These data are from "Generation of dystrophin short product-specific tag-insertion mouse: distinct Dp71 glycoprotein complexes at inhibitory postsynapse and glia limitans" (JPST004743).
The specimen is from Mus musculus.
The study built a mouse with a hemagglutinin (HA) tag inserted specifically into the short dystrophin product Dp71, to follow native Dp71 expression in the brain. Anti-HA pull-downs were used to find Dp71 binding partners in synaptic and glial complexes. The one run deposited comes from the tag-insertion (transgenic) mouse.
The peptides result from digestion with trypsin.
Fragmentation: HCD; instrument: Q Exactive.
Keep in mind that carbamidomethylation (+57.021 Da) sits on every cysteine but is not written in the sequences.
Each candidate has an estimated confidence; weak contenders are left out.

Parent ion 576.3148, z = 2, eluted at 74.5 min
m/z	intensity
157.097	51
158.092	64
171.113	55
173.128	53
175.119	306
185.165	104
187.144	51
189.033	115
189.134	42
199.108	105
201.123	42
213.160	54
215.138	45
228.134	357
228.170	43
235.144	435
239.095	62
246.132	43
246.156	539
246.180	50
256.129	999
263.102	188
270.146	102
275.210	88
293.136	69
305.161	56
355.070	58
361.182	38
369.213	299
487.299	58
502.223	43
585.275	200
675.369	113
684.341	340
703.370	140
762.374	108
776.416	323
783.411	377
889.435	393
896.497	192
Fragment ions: y1-NH3 158.092, int AV 171.113, y1 175.119, int VI-CO 185.165, int VI 213.160, a3 228.134, y2 246.156, b3 256.129, y3 361.182, b4 369.213, y5 585.275, y6 684.341, y7 783.411, y8 896.497
Best hit: [Formyl]-GAVIVVSHDAR, probability 0.75
Observed mass: 1150.615 Da